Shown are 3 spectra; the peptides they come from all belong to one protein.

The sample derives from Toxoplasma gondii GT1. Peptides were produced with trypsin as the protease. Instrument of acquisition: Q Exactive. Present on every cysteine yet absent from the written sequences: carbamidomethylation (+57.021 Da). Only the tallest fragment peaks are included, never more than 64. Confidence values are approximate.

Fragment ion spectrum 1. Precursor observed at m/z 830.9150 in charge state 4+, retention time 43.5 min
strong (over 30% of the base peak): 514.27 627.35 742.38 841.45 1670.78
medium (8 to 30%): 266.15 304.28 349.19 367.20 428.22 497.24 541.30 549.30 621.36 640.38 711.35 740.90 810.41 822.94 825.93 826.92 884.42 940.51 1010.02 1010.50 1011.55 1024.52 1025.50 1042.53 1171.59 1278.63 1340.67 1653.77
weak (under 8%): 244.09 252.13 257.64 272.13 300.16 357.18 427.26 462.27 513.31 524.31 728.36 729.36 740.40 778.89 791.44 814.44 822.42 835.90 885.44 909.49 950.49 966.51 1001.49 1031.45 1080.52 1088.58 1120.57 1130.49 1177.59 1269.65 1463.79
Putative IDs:
1. ALDQLVDEGKEAADTNPPATLCAVVDLPQNR 99%
Marked peaks:
514.27: y4
742.38: y6
627.35: y5
841.45: y7
1670.78: b16
825.93: y15++
940.51: y8
1011.55: y9
1171.59: y10
1010.50: b20-NH3++
541.30: b5
367.20: internal PPAT
428.22: b4
266.15: internal PPA
497.24: y4-NH3
1653.77: b16-NH3
884.42: b8
1340.67: b13
300.16: b3
244.09: internal DQ
778.89: b15++
1269.65: b12
357.18: internal LDQ
427.26: internal VVDL
835.90: b16++
728.36: b14++
513.31: a5
257.64: y4++

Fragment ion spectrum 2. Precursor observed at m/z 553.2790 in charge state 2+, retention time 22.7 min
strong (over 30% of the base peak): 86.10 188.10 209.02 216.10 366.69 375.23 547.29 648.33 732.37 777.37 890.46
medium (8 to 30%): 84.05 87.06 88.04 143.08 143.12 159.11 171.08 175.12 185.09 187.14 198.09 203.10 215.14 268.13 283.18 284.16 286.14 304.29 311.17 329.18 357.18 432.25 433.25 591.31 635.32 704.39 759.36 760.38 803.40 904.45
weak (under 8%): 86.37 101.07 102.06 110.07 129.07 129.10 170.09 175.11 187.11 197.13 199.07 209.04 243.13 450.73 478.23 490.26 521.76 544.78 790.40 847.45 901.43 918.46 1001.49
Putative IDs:
1. NTLETGDSLR 99%
Marked peaks:
777.37: y7
648.33: y6
890.46: y8
86.10: Imm-L/I
188.10: a2
216.10: b2
375.23: y3
547.29: y5
759.36: y7-H2O
198.09: b2-H2O
311.17: b3-H2O
187.14: internal TL-CO
175.12: y1
329.18: b3
87.06: a1
215.14: internal TL
88.04: Imm-D
84.05: Imm-E-H2O
243.13: internal LE
490.26: y4
197.13: internal TL-H2O
102.06: Imm-E
199.07: b2-NH3

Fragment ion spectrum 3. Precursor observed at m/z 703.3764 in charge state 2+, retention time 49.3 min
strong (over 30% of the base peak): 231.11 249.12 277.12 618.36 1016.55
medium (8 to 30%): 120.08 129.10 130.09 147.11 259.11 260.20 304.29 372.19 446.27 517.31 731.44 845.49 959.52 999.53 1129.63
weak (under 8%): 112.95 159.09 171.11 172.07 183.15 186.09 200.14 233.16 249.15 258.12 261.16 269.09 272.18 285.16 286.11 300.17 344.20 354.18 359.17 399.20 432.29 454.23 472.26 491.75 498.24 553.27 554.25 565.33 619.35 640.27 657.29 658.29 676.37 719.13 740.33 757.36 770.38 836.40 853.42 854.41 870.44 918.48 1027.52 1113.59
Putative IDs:
1. EFIGNNLTAWLK 99%
Marked peaks:
1016.55: y9
249.12: a2
277.12: b2
618.36: y5
120.08: Imm-F
1129.63: y10
446.27: y3
517.31: y4
731.44: y6
147.11: y1
259.11: b2-H2O
845.49: y7
260.20: y2
959.52: y8
129.10: y1-H2O
999.53: y9-NH3
372.19: b3-H2O
130.09: y1-NH3
285.16: internal IGN
233.16: internal FI-CO
359.17: internal TAW
159.09: Imm-W
258.12: internal AW
657.29: b6-H2O
472.26: internal LTAW
770.38: b7-H2O
272.18: internal WL-CO
286.11: internal GNN
300.17: internal WL
658.29: b6-NH3
399.20: internal IGNN
171.11: internal IG
261.16: internal FI
172.07: internal GN

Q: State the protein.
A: Uncharacterized protein (TGGT1_209600, A0A125YSN2).

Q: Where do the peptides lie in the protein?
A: NTLETGDSLR (71-80), EFIGNNLTAWLK (304-315), ALDQLVDEGKEAADTNPPATLCAVVDLPQNR (384-414).

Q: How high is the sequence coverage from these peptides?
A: 12% (53 of 451 residues).